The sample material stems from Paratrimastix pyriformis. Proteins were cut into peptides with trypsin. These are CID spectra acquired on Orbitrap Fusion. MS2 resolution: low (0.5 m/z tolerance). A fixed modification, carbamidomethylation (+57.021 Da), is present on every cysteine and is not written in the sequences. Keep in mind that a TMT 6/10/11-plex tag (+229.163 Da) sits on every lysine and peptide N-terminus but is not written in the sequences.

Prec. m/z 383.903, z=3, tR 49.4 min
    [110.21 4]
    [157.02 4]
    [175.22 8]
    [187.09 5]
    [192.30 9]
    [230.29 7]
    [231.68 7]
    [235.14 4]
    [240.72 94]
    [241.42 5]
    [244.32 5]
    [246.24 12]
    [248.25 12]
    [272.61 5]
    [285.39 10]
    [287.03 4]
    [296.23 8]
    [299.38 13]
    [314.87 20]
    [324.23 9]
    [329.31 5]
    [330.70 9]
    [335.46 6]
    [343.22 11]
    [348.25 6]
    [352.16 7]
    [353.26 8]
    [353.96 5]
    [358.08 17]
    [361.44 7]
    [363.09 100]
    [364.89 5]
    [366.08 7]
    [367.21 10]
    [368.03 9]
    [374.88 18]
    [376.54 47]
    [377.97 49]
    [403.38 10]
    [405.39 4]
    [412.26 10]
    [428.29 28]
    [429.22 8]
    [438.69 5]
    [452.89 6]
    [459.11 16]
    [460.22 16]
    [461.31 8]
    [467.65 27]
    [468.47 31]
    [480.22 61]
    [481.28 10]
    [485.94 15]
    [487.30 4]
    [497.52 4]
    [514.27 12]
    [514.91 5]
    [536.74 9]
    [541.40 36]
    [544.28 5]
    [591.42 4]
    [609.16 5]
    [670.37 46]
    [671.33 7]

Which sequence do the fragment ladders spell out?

Neutral precursor mass: 1148.687 Da, from m/z 383.903 at charge 3+.

y ions in order from the C-terminus, measured from water plus a proton (19.018):
y1 175.22: +156.20 = R
y2 246.24: +71.02 = A
y4 480.22: +233.98 = a mass that would fit A + Y, or F + S, or H + P, or M(+15.99) + S
Last y -> MH+ (whole peptide): 669.47 = a gap, left open

The b-ion series, read from the N-terminus, with a start of 1.007 (one proton):
b1 329.31: +328.30 = V with the terminal +229.16
b2 428.29: +98.98 = V
b3 541.40: +113.11 = L/I
b4 670.37: +128.97 = E

What the steps support is VVLE<gap 233.98>AR; they leave the rest open. L stands for leucine or isoleucine, which have the same mass.

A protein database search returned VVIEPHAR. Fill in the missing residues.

PH accounts for the 233.98 gap (calc. 234.112).
Its calculated mass is 1148.687 Da, and the precursor gives 1148.687.

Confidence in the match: 99%
Matched peaks: 175.22 is y1 | 192.30 is y3(2+) | 240.72 is y4(2+) | 246.24 is y2 | 329.31 is b1 | 377.97 is parent-18(3+) | 428.29 is b2 | 429.22 is b2 13C | 452.89 is b6(2+) | 480.22 is y4 | 481.28 is y4 13C | 541.40 is b3 | 670.37 is b4 | 671.33 is b4 13C